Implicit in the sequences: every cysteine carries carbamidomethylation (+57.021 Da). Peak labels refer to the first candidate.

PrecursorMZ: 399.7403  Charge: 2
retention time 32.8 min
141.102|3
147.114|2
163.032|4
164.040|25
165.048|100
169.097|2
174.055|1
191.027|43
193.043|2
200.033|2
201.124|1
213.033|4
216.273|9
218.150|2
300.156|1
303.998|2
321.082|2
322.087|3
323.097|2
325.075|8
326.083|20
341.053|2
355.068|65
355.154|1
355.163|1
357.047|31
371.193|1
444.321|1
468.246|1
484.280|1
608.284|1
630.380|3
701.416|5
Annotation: y1 +K = 147.11 | y2 +A = 218.15 | y4 +LI = 444.32 | y6 +AD = 630.38 | y7 +A = 701.42 | b2 +PA = 169.10 | b4 +AD = 355.16 | b5 +L = 468.25 | y2-NH3 = 201.12 | a2 = 141.10
Best hit: PAADLIAK
Match confidence: very likely
Modifications: none | Theoretical neutral mass: 797.4647 Da | Mass error: +1.7 ppm | Cleavages seen: 6 of 7 | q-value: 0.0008 | Organism: Danio rerio | Precursor neutral mass: 797.466 Da | Order not fixed by the main ion series: A3-D4

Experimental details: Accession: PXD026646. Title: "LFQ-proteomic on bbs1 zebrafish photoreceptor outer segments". The biological source of the sample is Danio rerio. Study of the role of Bbs1/BBSome in zebrafish photoreceptor outer segment protein composition. Outer segments were mechanically isolated and sucrose-gradient enriched from adult (5 month) zygotic bbs1 mutants and wild-type sibling controls (4 pooled samples each) and analysed by label-free quantitative proteomics. The sample: material: photoreceptor outer segments (retina); genotype: bbs1 knockout; time: adult, 5 months; extract: sucrose gradient enriched outer segments. Proteolytic enzyme: trypsin. For these measurements the instrument was Q Exactive HF and fragmentation was done by HCD.